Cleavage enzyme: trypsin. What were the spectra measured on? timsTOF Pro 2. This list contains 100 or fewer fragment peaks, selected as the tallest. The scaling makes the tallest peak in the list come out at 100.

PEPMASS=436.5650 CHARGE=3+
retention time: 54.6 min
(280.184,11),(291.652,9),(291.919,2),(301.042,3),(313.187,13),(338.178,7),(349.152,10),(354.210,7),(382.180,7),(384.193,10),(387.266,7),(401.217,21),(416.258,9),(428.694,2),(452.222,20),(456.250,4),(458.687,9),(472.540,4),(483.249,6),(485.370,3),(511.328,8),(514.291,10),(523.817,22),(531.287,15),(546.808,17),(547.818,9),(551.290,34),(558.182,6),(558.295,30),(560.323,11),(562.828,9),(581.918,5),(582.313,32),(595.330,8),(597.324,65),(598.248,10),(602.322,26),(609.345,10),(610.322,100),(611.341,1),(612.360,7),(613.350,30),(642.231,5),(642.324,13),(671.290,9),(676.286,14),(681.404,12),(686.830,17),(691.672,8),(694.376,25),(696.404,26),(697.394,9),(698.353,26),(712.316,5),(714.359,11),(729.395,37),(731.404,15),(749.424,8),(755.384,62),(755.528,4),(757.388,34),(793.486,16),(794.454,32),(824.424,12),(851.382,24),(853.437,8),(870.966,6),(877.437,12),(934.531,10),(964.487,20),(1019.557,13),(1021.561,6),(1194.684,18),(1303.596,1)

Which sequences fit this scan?
GRELPGFVNYR, probability 0.99

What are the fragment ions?
y2 (338.178) | y3 (452.222) | b4 (456.250) | y4 (551.290) | b6 (610.322) | y5 (698.353) | a7 (729.395) | b7 (757.388)

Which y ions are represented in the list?
y2, y3, y4 and y5.

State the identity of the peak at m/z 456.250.
You are looking at b4 at m/z 456.250, which corresponds to the first 4 residues (GREL), charge 1+.

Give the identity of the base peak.
The peak at m/z 610.322 comes from b6, that is, the first 6 residues (GRELPG), charge 1+.

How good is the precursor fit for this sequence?
Error in ppm: -3.9 (calculated m/z 436.5667).